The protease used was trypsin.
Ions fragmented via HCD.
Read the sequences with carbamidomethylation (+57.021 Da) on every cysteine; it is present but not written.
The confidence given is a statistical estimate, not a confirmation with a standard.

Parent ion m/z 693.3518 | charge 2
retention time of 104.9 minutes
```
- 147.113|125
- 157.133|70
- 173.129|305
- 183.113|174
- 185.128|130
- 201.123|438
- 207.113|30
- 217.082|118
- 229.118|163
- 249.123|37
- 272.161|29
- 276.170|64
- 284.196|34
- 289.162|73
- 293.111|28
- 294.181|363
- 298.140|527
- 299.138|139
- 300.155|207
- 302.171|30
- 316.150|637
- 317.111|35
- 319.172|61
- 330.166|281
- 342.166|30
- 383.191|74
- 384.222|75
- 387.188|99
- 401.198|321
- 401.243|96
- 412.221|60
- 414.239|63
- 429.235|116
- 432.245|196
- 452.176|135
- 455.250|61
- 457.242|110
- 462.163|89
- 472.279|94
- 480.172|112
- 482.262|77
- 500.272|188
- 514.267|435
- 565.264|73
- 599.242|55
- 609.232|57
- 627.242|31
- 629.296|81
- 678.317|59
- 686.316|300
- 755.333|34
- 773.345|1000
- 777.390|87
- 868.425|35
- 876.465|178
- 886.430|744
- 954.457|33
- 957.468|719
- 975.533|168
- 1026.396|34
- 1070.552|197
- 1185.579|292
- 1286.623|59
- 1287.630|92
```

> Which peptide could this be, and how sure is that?
VTDLAISGDGYFK (prob. 99%)

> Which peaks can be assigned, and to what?
147.11 = y(1); 294.18 = y(2); 457.24 = y(3); 514.27 = y(4); 629.30 = y(5); 686.32 = y(6); 773.35 = y(7); 886.43 = y(8); 957.47 = y(9); 1070.55 = y(10); 1185.58 = y(11); 1286.62 = y(12); 201.12 = b(2); 316.15 = b(3); 429.24 = b(4); 500.27 = b(5); 276.17 = y(2)-H2O; 755.33 = y(7)-H2O; 868.43 = y(8)-H2O; 183.11 = b(2)-H2O; 298.14 = b(3)-H2O; 482.26 = b(5)-H2O; 173.13 = a(2); 472.28 = a(5); 157.13 = int LA-CO; 185.13 = int LA; 217.08 = int TD; 229.12 = int DL; 272.16 = int AIS; 300.16 = int DLA; 317.11 = int SGDG; 330.17 = int TDL; 1287.63 = y(12) iso1